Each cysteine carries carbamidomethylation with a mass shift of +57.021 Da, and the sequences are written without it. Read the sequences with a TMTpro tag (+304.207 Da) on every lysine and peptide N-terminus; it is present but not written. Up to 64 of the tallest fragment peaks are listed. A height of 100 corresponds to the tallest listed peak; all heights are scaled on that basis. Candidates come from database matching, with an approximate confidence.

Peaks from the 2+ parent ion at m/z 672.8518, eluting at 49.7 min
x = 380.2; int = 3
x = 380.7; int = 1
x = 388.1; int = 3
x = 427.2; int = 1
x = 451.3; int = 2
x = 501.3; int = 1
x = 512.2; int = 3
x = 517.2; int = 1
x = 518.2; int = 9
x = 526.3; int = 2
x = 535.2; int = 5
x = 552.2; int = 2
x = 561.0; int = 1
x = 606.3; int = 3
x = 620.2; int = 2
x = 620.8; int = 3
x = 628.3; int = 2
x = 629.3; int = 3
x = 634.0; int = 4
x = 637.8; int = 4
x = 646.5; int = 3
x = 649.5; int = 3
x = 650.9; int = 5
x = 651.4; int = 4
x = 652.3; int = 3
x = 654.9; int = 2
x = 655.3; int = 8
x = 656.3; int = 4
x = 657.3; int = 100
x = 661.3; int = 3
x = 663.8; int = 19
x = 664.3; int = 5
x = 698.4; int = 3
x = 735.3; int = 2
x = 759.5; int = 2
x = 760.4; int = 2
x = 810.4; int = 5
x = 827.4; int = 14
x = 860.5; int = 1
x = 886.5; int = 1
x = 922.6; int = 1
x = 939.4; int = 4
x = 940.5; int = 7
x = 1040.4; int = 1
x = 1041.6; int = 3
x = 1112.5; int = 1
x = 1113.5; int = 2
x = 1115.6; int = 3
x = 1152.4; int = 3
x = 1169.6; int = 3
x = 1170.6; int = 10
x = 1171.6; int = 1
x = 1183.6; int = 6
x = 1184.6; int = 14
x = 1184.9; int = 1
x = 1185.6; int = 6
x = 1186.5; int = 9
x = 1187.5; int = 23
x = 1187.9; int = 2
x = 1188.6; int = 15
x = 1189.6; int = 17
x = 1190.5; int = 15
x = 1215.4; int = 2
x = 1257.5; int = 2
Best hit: TEYELTER
Reliability: 75%
Close rivals: TEYEITER (25%)
These differ only by I and L, which have the same mass.
Fragment ions for the first candidate: p-H2O 2+ at 663.8, b4 at 827.4, b7 at 1170.6, y4 at 518.2, b5 at 940.5, b2 at 535.2, y6 at 810.4, y7 at 939.4, y5-H2O at 629.3, y3-NH3 at 388.1, b6 at 1041.6, b3 at 698.4, b7 isotope at 1171.6

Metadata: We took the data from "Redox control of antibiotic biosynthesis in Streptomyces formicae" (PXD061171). The sample under study is from Streptomyces formicae. Sample conditions: material: whole-cell biomass; medium: SFM agar; time: 5 days growth. Digestion of the proteins employed trypsin. The instrument was Orbitrap Eclipse, and the fragmentation method was CID. Fragment m/z values are accurate only to about 0.5.